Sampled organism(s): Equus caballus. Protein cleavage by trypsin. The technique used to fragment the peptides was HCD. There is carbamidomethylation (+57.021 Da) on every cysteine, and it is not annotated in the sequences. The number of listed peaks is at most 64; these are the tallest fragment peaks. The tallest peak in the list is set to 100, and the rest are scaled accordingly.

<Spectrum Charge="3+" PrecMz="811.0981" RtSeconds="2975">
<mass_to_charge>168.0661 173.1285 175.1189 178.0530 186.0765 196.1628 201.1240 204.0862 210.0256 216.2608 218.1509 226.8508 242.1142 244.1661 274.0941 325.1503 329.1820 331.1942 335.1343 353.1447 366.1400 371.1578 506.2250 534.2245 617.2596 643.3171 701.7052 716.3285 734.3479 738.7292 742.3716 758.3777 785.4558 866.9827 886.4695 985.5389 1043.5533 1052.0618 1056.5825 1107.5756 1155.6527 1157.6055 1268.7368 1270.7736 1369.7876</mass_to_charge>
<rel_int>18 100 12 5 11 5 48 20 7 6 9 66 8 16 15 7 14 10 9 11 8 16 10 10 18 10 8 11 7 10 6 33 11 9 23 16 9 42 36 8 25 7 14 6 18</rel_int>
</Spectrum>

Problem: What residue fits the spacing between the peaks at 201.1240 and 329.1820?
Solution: With a residue mass of 128.0586, glutamine (Q) matches the gap of 128.0580.

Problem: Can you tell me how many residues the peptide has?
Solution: 23 residues long.

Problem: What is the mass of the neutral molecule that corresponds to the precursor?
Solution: The neutral mass is 2430.272 Da, from (m/z − 1.00728) × 3.

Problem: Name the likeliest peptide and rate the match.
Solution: SLQPGSEYTVTLVAVKGNQQSPK 99%

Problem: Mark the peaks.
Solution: y2 at 244.1661 | y3 at 331.1942 | y7 at 758.3777 | y8 at 886.4695 | y9 at 985.5389 | y10 at 1056.5825 | y11 at 1155.6527 | y12 at 1268.7368 | y13 at 1369.7876 | y15++ at 785.4558 | y16++ at 866.9827 | y20++ at 1052.0618 | y20+++ at 701.7052 | b2 at 201.1240 | b3 at 329.1820 | y20-NH3++ at 1043.5533 | y21-NH3++ at 1107.5756 | a2 at 173.1285 | int PGS at 242.1142 | int PGSE at 371.1578 | int PGSEY at 534.2245